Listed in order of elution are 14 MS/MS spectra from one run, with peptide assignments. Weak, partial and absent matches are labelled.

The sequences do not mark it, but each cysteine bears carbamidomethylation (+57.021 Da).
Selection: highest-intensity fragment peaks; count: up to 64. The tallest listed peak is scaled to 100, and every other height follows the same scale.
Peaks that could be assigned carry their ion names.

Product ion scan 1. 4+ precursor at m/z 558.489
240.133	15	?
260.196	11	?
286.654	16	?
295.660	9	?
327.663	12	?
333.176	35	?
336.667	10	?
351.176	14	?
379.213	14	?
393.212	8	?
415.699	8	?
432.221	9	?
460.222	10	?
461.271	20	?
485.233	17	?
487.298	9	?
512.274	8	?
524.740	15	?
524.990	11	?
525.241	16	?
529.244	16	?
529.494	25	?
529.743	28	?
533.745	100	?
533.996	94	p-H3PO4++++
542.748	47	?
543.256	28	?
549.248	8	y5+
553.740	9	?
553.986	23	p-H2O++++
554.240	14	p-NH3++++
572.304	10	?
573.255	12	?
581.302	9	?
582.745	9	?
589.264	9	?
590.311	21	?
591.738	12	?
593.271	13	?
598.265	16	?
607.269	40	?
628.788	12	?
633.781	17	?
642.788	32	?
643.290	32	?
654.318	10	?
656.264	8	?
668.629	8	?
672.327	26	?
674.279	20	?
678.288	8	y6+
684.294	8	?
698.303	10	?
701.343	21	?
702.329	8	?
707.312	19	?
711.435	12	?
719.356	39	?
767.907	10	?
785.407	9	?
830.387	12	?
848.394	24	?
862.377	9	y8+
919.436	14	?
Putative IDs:
1. HFKS[Phospho]PTKESCSPSEADDTK [40%]
2. HFKSPTKESCS[Phospho]PSEADDTK [10%]
3. HFKSPTKES[Phospho]CSPSEADDTK [5%]
Positional isomers that this scan does not fully resolve.

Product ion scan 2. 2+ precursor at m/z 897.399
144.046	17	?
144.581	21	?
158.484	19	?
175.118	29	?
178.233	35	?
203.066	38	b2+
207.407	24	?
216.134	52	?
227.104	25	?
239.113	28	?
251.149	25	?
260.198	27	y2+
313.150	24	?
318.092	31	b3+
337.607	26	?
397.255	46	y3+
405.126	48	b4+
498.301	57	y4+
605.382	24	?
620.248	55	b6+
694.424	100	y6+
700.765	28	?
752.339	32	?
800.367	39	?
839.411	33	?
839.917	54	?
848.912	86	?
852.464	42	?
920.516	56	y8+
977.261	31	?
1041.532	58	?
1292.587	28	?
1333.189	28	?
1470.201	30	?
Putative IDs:
1. SDDSKSSS[Phospho]PEPVTHLK [65%]
2. SDDSKS[Phospho]SSPEPVTHLK [15%]
3. SDDSKSS[Phospho]SPEPVTHLK [15%]
Positional isomers that this scan does not fully resolve.

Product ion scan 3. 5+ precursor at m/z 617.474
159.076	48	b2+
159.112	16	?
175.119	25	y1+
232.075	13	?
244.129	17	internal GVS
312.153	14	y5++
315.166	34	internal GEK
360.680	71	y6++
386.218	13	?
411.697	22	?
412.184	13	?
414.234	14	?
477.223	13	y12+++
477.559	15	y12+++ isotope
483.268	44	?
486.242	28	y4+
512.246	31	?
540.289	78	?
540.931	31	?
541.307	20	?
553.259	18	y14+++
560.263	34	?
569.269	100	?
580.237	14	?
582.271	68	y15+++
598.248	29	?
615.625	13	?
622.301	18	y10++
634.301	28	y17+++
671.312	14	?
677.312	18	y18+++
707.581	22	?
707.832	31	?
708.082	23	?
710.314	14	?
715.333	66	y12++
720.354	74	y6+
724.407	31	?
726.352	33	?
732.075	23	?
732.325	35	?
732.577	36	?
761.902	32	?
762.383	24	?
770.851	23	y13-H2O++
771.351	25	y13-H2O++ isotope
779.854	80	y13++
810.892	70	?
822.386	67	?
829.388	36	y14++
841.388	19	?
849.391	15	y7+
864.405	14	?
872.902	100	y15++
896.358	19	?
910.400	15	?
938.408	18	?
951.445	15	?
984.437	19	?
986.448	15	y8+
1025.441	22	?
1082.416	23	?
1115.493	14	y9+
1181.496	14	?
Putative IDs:
1. SAS[Phospho]QERSLDEGVSVEGEKEHEPHSSHR [50%]
2. SASQERS[Phospho]LDEGVSVEGEKEHEPHSSHR [45%]
Positional isomers that this scan does not fully resolve.

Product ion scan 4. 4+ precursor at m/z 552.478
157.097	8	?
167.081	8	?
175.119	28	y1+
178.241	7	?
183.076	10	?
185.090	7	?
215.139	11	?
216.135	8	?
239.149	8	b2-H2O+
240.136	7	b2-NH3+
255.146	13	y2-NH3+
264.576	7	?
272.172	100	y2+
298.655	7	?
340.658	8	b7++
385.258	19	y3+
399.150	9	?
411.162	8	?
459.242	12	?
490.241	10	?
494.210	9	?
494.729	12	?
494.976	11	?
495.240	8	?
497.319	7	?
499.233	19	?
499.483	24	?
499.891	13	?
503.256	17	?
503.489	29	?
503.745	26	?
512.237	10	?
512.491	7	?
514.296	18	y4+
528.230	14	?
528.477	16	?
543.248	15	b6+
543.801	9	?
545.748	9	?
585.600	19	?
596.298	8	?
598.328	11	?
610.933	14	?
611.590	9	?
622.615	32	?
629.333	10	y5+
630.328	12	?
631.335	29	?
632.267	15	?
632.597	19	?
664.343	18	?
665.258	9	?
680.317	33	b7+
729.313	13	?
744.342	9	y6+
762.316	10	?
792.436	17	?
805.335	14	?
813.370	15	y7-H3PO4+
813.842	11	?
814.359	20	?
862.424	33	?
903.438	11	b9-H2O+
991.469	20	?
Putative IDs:
1. KQGGGDHQIHS[Phospho]AS[Phospho]DDEIPR [99%]
Mods: phosphorylation on S11 and phosphorylation on S13

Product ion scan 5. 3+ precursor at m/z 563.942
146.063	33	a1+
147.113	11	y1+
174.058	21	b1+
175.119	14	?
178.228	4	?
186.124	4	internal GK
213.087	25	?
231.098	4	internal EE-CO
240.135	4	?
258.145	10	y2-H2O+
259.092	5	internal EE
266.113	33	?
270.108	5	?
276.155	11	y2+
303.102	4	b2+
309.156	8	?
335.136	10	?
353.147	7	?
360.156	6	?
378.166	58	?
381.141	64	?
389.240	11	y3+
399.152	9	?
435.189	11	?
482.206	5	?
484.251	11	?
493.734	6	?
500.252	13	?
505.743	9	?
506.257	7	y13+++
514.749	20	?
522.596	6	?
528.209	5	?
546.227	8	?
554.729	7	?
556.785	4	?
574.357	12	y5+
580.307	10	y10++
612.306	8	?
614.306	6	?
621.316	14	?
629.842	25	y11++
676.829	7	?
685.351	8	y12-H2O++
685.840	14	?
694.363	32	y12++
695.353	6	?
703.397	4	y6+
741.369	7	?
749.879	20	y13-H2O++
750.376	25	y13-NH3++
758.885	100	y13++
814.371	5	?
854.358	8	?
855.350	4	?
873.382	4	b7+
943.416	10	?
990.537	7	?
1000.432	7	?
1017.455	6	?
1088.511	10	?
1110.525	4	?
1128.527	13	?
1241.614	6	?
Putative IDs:
1. [Acetyl]-MEEVRGENEGKLEK [99%]
Mods: acetylation on the N-terminus

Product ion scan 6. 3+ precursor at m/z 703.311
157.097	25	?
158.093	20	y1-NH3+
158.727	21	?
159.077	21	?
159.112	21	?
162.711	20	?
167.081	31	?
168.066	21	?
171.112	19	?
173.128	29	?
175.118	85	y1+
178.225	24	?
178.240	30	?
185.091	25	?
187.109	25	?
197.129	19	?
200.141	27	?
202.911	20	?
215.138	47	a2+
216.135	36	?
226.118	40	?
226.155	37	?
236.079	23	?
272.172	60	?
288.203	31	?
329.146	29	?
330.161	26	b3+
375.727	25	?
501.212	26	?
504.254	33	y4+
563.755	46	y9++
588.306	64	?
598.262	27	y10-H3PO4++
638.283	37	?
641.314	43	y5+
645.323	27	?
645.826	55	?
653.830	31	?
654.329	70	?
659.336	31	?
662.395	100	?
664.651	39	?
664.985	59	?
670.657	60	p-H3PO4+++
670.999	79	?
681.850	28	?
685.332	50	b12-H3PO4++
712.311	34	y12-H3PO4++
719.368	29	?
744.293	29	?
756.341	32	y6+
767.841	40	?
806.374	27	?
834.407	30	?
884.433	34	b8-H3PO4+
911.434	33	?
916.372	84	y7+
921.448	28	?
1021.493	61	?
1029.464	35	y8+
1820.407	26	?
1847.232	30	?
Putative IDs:
1. ELSKEDLS[Phospho]PICDHSQNR [85%]
2. ELS[Phospho]KEDLSPICDHSQNR [10%]
Positional isomers that this scan does not fully resolve.
Mods: phosphorylation on S8

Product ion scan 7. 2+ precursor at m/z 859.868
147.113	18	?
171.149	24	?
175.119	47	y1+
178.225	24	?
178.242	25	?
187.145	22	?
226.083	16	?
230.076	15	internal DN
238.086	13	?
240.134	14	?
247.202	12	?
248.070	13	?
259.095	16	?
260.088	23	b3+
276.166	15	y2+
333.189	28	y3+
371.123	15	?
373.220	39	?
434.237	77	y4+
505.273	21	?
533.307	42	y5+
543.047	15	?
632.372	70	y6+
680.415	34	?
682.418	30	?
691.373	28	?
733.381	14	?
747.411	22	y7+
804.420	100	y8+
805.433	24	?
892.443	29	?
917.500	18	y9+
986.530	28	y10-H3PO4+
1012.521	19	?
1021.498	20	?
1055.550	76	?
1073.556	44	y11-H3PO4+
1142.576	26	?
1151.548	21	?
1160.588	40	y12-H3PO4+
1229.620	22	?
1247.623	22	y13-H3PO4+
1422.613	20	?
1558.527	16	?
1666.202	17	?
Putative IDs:
1. SGDNSSSS[Phospho]LGDVVTGTR [95%]
Mods: phosphorylation on S8

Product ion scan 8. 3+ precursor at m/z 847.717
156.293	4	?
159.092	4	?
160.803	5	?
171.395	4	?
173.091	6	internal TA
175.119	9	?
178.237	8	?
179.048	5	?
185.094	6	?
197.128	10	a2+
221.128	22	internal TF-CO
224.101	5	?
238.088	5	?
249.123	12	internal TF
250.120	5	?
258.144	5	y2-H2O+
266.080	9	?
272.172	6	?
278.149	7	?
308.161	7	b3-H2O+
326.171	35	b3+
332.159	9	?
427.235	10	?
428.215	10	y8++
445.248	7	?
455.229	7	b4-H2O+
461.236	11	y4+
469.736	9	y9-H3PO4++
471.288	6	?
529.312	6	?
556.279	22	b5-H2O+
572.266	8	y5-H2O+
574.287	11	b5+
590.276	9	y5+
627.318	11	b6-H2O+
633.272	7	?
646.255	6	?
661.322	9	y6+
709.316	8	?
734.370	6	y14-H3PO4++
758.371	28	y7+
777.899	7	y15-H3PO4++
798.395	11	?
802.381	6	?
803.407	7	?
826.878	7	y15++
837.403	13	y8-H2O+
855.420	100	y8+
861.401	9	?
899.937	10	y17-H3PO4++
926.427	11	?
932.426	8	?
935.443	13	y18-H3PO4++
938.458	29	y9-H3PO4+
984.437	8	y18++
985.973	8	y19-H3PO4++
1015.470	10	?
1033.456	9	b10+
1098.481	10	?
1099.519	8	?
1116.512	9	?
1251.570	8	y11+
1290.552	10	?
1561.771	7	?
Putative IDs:
1. [Gln->pyro-Glu]-QLTFTAEDSGKESKT[Phospho]PPAEGQEK [95%]
Mods: cyclisation to pyroglutamate on the N-terminus and phosphorylation on T15

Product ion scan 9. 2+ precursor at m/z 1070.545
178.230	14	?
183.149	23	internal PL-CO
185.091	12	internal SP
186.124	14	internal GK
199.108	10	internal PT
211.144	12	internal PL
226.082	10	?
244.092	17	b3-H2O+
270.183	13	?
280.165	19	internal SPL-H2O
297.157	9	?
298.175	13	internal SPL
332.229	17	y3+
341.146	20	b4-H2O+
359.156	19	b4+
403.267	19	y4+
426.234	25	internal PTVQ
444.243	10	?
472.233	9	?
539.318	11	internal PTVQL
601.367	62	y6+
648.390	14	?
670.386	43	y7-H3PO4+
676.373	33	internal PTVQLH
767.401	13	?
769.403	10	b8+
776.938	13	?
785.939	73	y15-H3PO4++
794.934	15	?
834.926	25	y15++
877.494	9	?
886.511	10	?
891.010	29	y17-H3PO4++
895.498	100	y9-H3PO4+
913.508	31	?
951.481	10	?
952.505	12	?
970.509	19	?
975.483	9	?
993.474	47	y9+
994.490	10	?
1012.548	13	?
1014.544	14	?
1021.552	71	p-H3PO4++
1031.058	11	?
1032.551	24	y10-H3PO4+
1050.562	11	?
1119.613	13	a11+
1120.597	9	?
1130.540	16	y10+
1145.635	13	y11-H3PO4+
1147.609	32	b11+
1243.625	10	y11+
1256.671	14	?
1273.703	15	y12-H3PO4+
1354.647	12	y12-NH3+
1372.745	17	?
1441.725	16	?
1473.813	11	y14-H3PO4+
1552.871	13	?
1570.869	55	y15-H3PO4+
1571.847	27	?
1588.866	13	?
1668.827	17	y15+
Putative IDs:
1. SSSPLPTVQLHPQS[Phospho]PTAGKK [99%]
Mods: phosphorylation on S14

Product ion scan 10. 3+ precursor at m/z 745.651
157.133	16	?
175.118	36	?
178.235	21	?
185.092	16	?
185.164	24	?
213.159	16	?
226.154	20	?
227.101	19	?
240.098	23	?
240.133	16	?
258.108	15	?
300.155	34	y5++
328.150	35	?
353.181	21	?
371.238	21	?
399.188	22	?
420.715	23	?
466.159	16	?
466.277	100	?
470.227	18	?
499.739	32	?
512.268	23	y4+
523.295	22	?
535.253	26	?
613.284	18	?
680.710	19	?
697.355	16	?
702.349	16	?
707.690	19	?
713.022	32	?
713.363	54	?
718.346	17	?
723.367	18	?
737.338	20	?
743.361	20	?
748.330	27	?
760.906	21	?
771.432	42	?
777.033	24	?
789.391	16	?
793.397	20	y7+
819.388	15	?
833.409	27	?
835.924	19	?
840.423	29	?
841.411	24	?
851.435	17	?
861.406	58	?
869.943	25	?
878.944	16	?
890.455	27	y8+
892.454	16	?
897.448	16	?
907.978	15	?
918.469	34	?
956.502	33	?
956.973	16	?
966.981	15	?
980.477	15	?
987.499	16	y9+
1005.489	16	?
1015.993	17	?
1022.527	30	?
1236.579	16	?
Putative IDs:
1. [Acetyl]-SSDTS[Phospho]PAVVTT[Phospho]PPPPSMPHK [25%]
2. [Acetyl]-SSDTSPAVVT[Phospho]T[Phospho]PPPPSMPHK [15%]
3. [Acetyl]-SSDTS[Phospho]PAVVT[Phospho]TPPPPSMPHK [15%]
4. [Acetyl]-SSDT[Phospho]S[Phospho]PAVVTTPPPPSMPHK [5%]
Positional isomers that this scan does not fully resolve.

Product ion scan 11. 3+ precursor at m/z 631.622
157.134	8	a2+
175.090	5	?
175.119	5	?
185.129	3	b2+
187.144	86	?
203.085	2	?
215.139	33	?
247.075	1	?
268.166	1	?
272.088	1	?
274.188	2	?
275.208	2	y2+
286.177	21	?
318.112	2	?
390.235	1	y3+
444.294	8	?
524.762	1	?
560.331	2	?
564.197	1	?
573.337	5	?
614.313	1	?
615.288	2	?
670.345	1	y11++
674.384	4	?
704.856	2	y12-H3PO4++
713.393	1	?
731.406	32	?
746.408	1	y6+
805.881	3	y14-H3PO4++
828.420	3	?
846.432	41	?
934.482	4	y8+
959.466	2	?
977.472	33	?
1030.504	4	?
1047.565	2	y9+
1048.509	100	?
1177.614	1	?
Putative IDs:
1. ALSDS[Phospho]YELSTDLQDKK [70%]
2. ALS[Phospho]DSYELSTDLQDKK [20%]
Positional isomers that this scan does not fully resolve.

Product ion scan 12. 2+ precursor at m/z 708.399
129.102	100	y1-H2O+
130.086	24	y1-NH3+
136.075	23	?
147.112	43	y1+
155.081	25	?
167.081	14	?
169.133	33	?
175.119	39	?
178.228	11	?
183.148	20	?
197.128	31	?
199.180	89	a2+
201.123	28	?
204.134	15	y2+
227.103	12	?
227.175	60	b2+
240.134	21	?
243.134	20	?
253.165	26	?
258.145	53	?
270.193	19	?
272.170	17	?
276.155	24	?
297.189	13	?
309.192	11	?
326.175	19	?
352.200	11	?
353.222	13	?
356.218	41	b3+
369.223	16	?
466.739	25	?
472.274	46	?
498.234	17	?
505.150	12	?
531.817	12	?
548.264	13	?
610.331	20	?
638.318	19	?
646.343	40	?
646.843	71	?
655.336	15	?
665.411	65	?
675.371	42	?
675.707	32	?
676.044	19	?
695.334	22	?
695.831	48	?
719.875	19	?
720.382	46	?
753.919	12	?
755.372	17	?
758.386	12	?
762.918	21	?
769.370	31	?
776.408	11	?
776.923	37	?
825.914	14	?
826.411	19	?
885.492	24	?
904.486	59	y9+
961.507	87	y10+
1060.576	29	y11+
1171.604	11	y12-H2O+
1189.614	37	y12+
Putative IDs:
1. LIEVGPSGAQFLGK [90%]
Mods: none

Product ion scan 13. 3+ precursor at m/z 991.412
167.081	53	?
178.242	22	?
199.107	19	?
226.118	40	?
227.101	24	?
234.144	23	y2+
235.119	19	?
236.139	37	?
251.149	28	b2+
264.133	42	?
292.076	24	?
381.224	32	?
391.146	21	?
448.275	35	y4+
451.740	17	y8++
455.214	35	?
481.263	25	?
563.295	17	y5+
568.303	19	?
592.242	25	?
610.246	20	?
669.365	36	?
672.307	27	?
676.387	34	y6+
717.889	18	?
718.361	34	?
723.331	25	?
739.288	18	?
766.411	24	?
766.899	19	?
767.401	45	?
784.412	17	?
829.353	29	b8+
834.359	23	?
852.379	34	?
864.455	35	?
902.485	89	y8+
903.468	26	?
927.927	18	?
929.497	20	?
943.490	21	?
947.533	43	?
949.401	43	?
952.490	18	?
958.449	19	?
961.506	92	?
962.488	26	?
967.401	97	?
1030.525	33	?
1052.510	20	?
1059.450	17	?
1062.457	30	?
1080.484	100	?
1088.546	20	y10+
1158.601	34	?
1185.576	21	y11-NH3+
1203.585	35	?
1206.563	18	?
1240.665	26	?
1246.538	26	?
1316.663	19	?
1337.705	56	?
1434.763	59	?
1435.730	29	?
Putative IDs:
1. LHGGFDSDCS[Phospho]EDGEALNGEPELDLTSK [65%]
2. LHGGFDS[Phospho]DCSEDGEALNGEPELDLTSK [20%]
Positional isomers that this scan does not fully resolve.

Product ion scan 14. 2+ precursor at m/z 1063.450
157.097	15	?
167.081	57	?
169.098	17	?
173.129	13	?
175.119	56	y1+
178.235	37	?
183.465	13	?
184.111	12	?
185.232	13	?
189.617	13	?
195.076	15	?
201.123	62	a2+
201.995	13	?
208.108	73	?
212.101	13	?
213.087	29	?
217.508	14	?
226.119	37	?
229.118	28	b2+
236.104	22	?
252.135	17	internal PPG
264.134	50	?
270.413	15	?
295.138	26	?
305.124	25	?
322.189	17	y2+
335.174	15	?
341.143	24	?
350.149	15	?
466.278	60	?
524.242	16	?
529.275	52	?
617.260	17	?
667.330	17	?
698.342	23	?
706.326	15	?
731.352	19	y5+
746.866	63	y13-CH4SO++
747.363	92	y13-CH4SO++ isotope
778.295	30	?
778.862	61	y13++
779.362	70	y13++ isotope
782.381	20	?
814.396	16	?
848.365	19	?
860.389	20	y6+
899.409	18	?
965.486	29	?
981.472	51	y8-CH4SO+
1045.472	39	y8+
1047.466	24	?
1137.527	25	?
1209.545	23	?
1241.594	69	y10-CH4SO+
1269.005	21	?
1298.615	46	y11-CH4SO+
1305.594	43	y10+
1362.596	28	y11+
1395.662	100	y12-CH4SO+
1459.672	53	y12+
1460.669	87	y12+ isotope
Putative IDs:
1. DLSSS[Phospho]PPGPYGQEM[Oxidation]YVFR [60%]
2. DLSS[Phospho]SPPGPYGQEM[Oxidation]YVFR [20%]
3. DLS[Phospho]SSPPGPYGQEM[Oxidation]YVFR [15%]
Positional isomers that this scan does not fully resolve.

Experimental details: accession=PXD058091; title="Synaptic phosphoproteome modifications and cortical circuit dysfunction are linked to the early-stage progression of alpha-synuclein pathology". Organism of origin: Mus musculus. Peptides were produced with trypsin as the protease. These are HCD spectra acquired on Orbitrap Fusion Lumos.